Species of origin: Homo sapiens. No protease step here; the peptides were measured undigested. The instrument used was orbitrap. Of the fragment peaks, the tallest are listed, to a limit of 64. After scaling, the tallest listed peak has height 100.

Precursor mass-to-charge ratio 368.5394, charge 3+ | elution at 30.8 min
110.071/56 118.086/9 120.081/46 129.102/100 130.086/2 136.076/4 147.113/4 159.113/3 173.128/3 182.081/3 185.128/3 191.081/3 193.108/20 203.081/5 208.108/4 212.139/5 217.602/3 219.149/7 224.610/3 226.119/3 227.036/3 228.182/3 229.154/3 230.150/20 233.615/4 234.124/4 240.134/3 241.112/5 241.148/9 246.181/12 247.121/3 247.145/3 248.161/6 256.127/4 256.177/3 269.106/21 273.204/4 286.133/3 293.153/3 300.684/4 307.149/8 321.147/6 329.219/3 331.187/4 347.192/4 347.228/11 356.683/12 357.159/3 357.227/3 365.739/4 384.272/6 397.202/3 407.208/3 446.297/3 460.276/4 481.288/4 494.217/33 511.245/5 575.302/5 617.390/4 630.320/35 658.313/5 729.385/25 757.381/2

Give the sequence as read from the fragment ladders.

Precursor record: m/z 368.5394 | charge 3+ | neutral mass 1102.596 Da.

y series read C-terminus first; origin at water plus a proton (19.018):
y1 118.086: +99.068 = V
y2 246.181: +128.095 = K
y3 347.228: +101.047 = T
y4 446.297: +99.069 = V
Remainder from the last y ion to MH+: 657.31 = a stretch of undetermined residues

b ions: N-terminus first, starting mass one proton (1.007):
b2 269.106: +268.099 = a gap that could be H + M
b3 397.202: +128.096 = K
b4 511.245: +114.043 = N
b5 658.313: +147.068 = F
b6 757.381: +99.068 = V
Remainder from the last b ion to MH+ minus water: 328.21 = a stretch of undetermined residues

Partial sequence: [268.099]KNFVTKV.

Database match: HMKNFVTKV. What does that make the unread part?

HM weighs 268.099, for the gap of 268.099.
The peptide's calculated mass is 1102.596 Da.

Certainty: near certain, 99%
Annotated peaks: y1 118.086, y2 246.181, y3 347.228, y4 446.297, b2 269.106, b3 397.202, b4 511.245, b4(2+) 256.127, b5 658.313, b6 757.381, y2-17 229.154, y3-18 329.219, b4-17 494.217, b4-18(2+) 247.121, b5-17(2+) 321.147, a2 241.112, a5 630.320, a6 729.385, immonium H 110.071, immonium F 120.081